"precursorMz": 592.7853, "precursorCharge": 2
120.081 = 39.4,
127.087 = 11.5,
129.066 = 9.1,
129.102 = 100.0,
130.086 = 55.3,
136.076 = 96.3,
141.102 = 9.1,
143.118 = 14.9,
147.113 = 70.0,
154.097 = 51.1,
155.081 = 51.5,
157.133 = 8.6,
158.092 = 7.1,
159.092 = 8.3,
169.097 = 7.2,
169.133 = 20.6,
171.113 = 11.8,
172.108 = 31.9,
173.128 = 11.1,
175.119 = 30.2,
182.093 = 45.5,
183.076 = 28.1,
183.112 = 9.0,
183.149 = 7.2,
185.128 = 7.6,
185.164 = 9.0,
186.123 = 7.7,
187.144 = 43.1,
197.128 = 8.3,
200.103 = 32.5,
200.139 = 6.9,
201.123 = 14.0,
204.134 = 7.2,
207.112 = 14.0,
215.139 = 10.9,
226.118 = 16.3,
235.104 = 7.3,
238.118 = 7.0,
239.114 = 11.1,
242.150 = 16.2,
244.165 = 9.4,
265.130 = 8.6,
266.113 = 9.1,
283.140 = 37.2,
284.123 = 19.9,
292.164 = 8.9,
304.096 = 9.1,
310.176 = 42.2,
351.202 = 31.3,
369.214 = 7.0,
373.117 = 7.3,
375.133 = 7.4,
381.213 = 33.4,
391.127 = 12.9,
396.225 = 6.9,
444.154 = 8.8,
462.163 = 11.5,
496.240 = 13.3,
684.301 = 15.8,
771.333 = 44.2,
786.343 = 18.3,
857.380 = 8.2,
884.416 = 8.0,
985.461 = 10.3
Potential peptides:
1. QATISGMDAYK | 99%
PTMs: none; Formula: C50H81N13O18S; Mass error: +1.5 ppm; Share of listed intensity explained: 63%; Backbone bonds with an ion: 8 of 10; Protein match: Acetyl-coenzyme A synthetase (acs, A0A6A7RRR3); Order not fixed by the main ion series: Q1-A2, G6-M7
Fragment ions: 147.113 [y1+], 310.176 [y2+], 381.213 [y3+], 496.240 [y4+], 684.301 [y6+], 771.333 [y7+], 884.416 [y8+], 985.461 [y9+], 200.103 [b2+], 129.102 [y1-H2O+], 130.086 [y1-NH3+], 292.164 [y2-H2O+], 182.093 [b2-H2O+], 183.076 [b2-NH3+], 283.140 [b3-H2O+], 284.123 [b3-NH3+], 396.225 [b4-H2O+], 786.343 [b8-H2O+], 857.380 [b9-H2O+], 172.108 [a2+], 173.128 [IS-CO internal], 183.112 [IS-H2O internal], 187.144 [TI-CO internal], 197.128 [TI-H2O internal], 201.123 [IS internal], 215.139 [TI internal], 304.096 [GMD internal], 375.133 [GMDA internal], 391.127 [SGMD internal], 136.076 [Y immonium]

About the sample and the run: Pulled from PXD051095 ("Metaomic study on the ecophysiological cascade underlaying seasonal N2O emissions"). Proteolytic enzyme: trypsin. Instrument and fragmentation method: Q Exactive Plus, HCD.